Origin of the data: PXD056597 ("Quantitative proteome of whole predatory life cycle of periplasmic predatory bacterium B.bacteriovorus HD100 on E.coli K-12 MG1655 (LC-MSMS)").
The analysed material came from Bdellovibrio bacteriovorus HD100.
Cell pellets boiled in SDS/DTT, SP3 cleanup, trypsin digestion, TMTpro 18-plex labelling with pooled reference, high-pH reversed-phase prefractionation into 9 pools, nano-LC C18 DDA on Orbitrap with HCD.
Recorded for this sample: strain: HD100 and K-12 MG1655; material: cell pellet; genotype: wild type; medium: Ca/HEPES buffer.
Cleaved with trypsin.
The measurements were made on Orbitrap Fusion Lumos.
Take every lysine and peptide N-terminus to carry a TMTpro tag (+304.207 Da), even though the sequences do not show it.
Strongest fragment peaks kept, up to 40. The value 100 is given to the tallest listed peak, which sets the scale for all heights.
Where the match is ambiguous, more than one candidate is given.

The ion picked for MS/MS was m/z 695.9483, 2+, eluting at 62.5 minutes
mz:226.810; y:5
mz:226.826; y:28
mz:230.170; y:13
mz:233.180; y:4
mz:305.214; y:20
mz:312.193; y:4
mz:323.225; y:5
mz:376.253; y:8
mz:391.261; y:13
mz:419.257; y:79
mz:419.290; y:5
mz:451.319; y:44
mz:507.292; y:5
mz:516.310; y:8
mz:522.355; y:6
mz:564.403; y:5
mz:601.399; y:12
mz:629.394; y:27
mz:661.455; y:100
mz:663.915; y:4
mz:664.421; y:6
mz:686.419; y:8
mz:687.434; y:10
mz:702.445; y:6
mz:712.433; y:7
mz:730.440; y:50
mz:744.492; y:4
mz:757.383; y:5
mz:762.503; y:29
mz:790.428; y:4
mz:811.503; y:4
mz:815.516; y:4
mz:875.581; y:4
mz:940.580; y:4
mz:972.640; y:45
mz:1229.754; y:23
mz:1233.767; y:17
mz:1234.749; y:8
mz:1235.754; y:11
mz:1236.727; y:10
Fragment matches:
451.32 y1
564.40 y2
661.46 y3
762.50 y4
875.58 y5
972.64 y6
419.26 b1
516.31 b2
629.39 b3
730.44 b4
940.58 b6
744.49 y4-H2O
712.43 b4-H2O
391.26 a1
601.40 a3
702.45 a4
687.43 prec-NH3²⁺
312.19 int. PLT
305.21 whole tag
Candidate peptides:
1) NPLTPIK [0.99]
Modifications: only the fixed ones | Chemical formula: C52[13C]14H113N11[15N]4O16 | Calculated monoisotopic mass: 1389.8841 Da | Precursor mass error: -1.5 ppm | Bonds covered: 6 of 6 | Protein: histidine kinase (ntrY, Q6MIW0) | Position in protein: 523-529 | Organism: Bdellovibrio bacteriovorus | Residues whose order the peaks leave open: none